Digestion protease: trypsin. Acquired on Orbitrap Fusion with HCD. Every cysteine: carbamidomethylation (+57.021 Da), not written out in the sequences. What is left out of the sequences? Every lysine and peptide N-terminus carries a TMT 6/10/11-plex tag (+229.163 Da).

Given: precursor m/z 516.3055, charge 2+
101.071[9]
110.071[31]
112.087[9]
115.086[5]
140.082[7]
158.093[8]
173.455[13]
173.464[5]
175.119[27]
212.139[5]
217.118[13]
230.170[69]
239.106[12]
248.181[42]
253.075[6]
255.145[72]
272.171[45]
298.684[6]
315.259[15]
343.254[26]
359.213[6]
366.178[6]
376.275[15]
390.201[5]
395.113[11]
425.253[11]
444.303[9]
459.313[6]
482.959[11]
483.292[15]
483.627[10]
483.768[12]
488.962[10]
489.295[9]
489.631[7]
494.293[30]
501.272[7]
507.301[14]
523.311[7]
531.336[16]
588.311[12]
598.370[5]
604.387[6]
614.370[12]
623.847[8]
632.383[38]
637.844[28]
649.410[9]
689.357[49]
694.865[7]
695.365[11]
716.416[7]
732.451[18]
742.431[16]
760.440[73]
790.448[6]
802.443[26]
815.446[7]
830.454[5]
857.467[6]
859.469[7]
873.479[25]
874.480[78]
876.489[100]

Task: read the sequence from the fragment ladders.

The 2+ precursor at m/z 516.3055 corresponds to a neutral mass of 1030.596 Da.

We read the y series from the C-terminus, starting from water plus a proton (19.018):
y1 175.119: +156.101 = R
y2 272.171: +97.052 = P
y4 501.272: +229.101 = maybe Q + T; order not shown
y5 588.311: +87.039 = S
y6 689.357: +101.046 = T
Between the last y ion and the whole peptide (MH+): 342.25 = L/I with the terminal +229.16

The b series is read from the N-terminus and starts from a proton (1.007):
b1 343.254: +342.247 = L/I with the terminal +229.16
b2 444.303: +101.049 = T
b3 531.336: +87.033 = S
b4 632.383: +101.047 = T
b5 760.440: +128.057 = Q
Gap from the last b ion to MH+ - H2O: 253.15 = maybe P + R; order not shown

The matched peptide reads LTSTQPR and has a calculated mass of 1030.597 Da. Telling L from I takes more than these masses.

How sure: 99%
Interpreted peaks: 760.44 b5+; 255.15 y2-NH3+; 230.17 cleaved tag; 689.36 y6+; 272.17 y2+; 632.38 b4+; 175.12 y1+; 343.25 b1+; 742.43 b5-H2O+; 531.34 b3+; 315.26 a1+; 507.30 precursor-H2O++; 614.37 b4-H2O+; 588.31 y5+; 101.07 Q immonium; 444.30 b2+; 112.09 R-NH3 immonium; 158.09 y1-NH3+; 501.27 y4+; 604.39 a4+